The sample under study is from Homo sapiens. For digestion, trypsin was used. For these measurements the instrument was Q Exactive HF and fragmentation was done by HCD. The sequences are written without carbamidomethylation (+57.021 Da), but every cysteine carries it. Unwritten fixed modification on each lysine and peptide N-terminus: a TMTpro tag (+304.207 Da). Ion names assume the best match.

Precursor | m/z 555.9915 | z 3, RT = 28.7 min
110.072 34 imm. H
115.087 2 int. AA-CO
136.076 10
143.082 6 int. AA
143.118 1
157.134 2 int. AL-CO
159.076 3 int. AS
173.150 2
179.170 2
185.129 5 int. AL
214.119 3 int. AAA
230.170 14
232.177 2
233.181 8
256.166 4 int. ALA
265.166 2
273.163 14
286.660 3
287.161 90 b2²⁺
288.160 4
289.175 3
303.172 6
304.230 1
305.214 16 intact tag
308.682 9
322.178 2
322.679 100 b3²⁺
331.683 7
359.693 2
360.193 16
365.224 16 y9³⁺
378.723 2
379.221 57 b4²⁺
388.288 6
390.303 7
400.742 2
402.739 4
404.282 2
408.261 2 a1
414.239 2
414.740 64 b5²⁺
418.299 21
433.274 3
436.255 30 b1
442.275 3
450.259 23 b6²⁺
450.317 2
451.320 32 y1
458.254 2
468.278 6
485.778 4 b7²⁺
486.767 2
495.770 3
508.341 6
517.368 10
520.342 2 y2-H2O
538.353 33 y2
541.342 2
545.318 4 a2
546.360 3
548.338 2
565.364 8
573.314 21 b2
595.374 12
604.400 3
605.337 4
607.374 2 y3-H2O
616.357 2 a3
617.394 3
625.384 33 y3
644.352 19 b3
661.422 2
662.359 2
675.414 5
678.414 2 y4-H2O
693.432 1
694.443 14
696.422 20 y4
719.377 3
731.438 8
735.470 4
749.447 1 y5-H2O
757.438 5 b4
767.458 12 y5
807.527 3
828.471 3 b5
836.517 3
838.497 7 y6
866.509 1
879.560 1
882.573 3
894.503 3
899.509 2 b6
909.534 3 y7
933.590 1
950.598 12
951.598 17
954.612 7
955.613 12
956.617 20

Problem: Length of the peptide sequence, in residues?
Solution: Residues: 11.

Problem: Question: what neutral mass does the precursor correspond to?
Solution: The calculation (m/z − 1.00728) × 3 returns 1664.953 Da.

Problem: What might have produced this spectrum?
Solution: MHALAAAASSK (99%)